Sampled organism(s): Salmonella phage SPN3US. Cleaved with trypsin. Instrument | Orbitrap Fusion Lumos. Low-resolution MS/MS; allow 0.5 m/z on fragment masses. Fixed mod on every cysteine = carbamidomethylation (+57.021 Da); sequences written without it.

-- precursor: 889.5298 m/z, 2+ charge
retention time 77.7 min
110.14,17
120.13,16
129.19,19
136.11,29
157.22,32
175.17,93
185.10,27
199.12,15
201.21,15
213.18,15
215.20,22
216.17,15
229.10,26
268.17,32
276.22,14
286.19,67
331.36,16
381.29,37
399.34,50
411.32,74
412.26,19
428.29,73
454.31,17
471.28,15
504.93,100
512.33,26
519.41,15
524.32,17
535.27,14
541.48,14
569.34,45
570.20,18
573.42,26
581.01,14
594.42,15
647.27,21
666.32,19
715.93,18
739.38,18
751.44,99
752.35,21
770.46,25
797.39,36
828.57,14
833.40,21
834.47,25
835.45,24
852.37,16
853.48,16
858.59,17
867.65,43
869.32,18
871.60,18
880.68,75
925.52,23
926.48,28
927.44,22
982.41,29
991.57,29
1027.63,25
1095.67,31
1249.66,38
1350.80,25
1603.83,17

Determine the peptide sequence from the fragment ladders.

The precursor at m/z 889.5298 with charge 2+ has a neutral mass of 1777.045 Da.

In the y series, reading runs from the C-terminus and begins at water plus a proton (19.018):
y1 175.17: +156.15 = R
y? 331.36: +156.19 = possibly R, or G + V
y? 428.29: +96.93 = P
y? 541.48: +113.19 = L/I
y? 751.44: +209.96 = possibly L/I + P
Gap from the last y ion to MH+: 1026.61 = an unread stretch

Reading from the N-terminal end, the b series starts at a proton (1.007):
b2 185.10: +184.09 = possibly A + L/I, or P + S
b3 286.19: +101.09 = T
b4 399.34: +113.15 = L/I
b5 512.33: +112.99 = L/I
b7 770.46: +258.13 = perhaps E + E
b8 871.60: +101.14 = T
b9 1027.63: +156.03 = R
b? 1350.80: +323.17 = possibly C(+57.02) + Y, or H + W
b? 1603.83: +253.03 = possibly P + R
Remainder from the last b ion to MH+ minus water: 156.21 = R

Sequence with mass gaps: [184.09 Da]TLL[258.13 Da]TR[209.96 Da]LP[156.19 Da]R. L = Leu or Ile.

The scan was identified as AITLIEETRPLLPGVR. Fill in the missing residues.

The gap of 184.09 is AI, calculated 184.121.
The gap of 258.13 is EE, calculated 258.085.
The gap of 209.96 is PL, calculated 210.137.
The gap of 156.19 is GV, calculated 156.090.
Total: 1777.046 Da calculated, 1777.045 Da from the precursor.

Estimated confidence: firm, 99%
Interpreted peaks:
y9 2+ 504.93
y7 751.44
y1 175.17
precursor-H2O 2+ 880.68
y4 428.29
b3 286.19
b4 399.34
y10 2+ 569.34
y11-NH3 1249.66
b4-H2O 381.29
y14 2+ 797.39
a2 or y1-H2O 157.22
b3-H2O 268.17
y9-NH3 991.57
b2 185.10
b5 512.33
b9 1027.63
b12 1350.80
b7 770.46
b8 871.60
b15 1603.83
y8 2+ 454.31
y5-NH3 524.32
y3 331.36
y5 541.48